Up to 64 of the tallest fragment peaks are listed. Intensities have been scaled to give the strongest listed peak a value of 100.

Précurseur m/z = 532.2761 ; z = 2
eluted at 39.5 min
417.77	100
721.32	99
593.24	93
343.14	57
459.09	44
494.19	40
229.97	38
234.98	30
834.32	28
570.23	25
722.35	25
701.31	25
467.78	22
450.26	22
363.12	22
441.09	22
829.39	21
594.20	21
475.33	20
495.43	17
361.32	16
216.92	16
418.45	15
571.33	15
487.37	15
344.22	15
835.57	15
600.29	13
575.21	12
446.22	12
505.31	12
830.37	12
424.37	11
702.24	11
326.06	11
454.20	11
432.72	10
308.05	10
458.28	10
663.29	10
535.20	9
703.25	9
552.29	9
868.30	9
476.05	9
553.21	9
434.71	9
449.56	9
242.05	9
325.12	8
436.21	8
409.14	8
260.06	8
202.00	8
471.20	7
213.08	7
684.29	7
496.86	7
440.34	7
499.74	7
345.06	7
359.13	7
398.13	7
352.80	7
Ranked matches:
  NDIKVMKSE	firm, 99%
Mods: none
Chemical formula: C44H78N12O16S
Calculated monoisotopic mass: 1062.5379 Da
Precursor error: -0.3 ppm
Bond coverage: 7 of 8
Source protein: 26S proteasome regulatory subunit 6A (tbp1, O14126)
Residues: 48-56
Protein's organism: Schizosaccharomyces pombe
Precursor neutral mass: 1062.538 Da
Order not fixed by the main ion series: S8-E9
Ion assignments: y7²⁺ (417.77) | y6 (721.32) | y5 (593.24) | b3 (343.14) | y4 (494.19) | b2 (229.97) | y2 (234.98) | y7 (834.32) | b5 (570.23) | y6+i (722.35) | b6 (701.31) | y3 (363.12) | b7 (829.39) | y5+i (594.20) | y8²⁺ (475.33) | y6²⁺ (361.32) | y5-H2O (575.21) | b7+i (830.37) | b6+i (702.24) | b3-NH3 (326.06) | b4-NH3 (454.20) | b5-H2O (552.29) | b3-H2O (325.12) | a2 (202.00) | b4 (471.20) | b2-NH3 (213.08) | b6-NH3 (684.29)

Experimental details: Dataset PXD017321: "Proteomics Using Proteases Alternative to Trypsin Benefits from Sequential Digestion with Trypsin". Species: Schizosaccharomyces pombe OY26. Experimental condition: strain: oy26; material: whole cell lysate; extract: in-gel digest with GluC. The proteins were cleaved with Glu-C. MS/MS on LTQ Orbitrap Elite, fragmentation by CID. Low-resolution MS/MS; allow 0.5 m/z on fragment masses.